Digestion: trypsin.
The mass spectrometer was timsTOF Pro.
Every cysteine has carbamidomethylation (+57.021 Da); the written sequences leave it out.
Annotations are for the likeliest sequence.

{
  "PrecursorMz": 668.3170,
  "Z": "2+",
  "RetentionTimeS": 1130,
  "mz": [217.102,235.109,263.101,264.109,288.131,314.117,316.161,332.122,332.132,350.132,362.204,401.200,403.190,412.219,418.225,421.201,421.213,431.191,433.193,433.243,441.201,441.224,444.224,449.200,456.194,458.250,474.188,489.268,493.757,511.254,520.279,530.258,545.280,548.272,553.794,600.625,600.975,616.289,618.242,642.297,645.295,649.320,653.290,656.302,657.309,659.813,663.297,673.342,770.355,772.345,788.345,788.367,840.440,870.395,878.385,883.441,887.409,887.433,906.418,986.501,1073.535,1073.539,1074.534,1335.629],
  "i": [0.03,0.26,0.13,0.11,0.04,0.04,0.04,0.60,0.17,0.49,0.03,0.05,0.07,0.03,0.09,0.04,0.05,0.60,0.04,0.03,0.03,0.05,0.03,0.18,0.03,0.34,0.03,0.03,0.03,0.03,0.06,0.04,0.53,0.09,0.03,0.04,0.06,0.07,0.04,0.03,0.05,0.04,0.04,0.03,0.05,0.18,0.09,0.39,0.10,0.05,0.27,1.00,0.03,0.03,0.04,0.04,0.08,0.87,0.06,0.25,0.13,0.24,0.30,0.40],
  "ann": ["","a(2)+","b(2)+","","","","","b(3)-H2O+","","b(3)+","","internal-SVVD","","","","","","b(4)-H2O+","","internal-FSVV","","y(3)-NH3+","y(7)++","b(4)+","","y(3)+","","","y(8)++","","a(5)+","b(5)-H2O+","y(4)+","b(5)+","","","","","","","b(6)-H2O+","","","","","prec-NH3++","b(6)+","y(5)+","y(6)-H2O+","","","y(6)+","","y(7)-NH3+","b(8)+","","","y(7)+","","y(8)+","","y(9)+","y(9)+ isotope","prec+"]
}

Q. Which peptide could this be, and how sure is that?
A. DFSVVDQSPWR (99%)

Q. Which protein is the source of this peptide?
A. DUF5103 domain-containing protein (Amuc_0083, B2ULD9), residues 169 to 179.

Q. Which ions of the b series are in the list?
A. b2, b3, b4, b5, b6 and b8.

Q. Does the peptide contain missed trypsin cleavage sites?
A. There are none.